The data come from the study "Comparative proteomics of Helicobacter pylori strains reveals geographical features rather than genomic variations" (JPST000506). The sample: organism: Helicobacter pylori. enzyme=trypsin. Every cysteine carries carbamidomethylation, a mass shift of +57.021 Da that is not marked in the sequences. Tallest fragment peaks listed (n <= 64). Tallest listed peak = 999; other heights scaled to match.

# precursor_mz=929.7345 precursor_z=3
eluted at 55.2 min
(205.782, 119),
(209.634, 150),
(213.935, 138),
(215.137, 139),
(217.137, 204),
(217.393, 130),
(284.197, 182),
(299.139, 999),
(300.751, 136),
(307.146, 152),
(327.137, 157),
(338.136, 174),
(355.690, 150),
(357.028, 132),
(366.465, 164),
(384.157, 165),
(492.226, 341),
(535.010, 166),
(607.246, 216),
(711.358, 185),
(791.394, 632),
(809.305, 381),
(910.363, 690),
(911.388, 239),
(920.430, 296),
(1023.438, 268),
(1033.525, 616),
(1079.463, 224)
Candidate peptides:
#1 YYGFMDYGHAVFGANALTSDN(+0.98)GGACK: very likely, 90%
Modified residues: deamidation on N21
Formula: C123H171N31O40S2
Monoisotopic mass: 2786.1741 Da
Precursor mass error: +2.7 ppm
Intensity explained: 45%
Bonds covered: 8 of 25
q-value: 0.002
Marked peaks: [(299.139, "a2"), (307.146, "y2"), (327.137, "b2"), (384.157, "b3"), (492.226, "y5"), (607.246, "y6"), (809.305, "y8"), (910.363, "y9"), (1023.438, "y10")]